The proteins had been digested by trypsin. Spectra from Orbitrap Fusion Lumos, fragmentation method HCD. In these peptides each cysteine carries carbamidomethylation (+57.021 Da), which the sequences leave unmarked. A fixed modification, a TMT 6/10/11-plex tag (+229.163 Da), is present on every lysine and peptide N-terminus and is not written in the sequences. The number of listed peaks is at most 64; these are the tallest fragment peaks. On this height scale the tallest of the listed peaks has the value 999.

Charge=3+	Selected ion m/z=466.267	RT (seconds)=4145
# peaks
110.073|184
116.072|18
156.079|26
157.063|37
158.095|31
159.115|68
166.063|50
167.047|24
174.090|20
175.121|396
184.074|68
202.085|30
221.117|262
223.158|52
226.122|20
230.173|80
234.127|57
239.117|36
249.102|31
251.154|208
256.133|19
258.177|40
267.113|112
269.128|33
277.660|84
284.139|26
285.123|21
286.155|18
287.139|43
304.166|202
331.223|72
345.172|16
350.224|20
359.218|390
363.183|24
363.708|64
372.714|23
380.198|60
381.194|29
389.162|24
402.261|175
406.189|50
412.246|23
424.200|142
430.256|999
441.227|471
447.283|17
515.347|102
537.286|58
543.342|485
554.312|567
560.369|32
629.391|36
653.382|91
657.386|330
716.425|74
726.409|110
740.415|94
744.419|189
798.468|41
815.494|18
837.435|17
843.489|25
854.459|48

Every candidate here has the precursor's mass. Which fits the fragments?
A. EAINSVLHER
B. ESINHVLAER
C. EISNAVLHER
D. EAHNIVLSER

Select A (EAINSVLHER). Matches (b and y ions) = 15 for A, 3 for B, 10 for C and 5 for D.

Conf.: confident
Identified fragments: {"175.12": "y1", "304.17": "y2", "441.23": "y3", "221.12": "y3^2", "554.31": "y4", "277.66": "y4^2", "653.38": "y5", "740.42": "y6", "854.46": "y7", "359.22": "b1", "430.26": "b2", "543.34": "b3", "657.39": "b4", "744.42": "b5", "843.49": "b6", "158.10": "y1-NH3", "286.16": "y2-H2O", "287.14": "y2-NH3", "424.20": "y3-NH3", "537.29": "y4-NH3", "837.44": "y7-NH3", "412.25": "b2-H2O", "726.41": "b5-H2O", "331.22": "a1", "402.26": "a2", "515.35": "a3", "629.39": "a4", "716.43": "a5", "815.49": "a6", "174.09": "int(NS-CO)", "184.07": "int(NS-H2O)", "202.09": "int(NS)", "223.16": "int(LH-CO)", "239.12": "int(HE-CO)", "249.10": "int(HE-H2O)", "251.15": "int(LH)", "267.11": "int(HE)", "350.22": "int(VLH)", "380.20": "int(LHE)", "110.07": "imm(H)", "230.17": "tag ion"}